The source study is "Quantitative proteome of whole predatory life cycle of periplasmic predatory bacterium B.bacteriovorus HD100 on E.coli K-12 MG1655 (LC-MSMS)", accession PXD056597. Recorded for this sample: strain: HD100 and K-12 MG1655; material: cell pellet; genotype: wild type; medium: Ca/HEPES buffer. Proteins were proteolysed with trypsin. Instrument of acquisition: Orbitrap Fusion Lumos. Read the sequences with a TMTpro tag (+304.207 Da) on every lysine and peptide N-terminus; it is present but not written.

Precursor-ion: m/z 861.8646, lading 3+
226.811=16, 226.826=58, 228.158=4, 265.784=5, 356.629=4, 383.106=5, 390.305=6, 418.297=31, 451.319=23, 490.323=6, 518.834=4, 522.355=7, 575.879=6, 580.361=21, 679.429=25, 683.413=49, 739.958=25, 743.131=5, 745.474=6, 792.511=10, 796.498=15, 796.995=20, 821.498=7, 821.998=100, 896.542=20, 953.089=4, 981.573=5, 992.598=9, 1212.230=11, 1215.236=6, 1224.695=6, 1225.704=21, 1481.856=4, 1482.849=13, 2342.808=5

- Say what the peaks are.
  y1+ = 451.319; b3++ = 490.323; b4++ = 518.834; y2+ = 580.361; y3+ = 679.429; b7++ = 683.413; b8++ = 739.958; y4+ = 792.511; b9++ = 796.498; b9++ iso1 = 796.995; b11++ = 896.542; y6+ = 992.598

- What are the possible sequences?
  EKIGITDILEAIVEK, probability 99%

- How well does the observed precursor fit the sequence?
  Calculated m/z 861.8645 implies an error of +0.1 ppm.

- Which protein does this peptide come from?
  Elongation factor 4 (lepA, P60930), residues 167 to 181.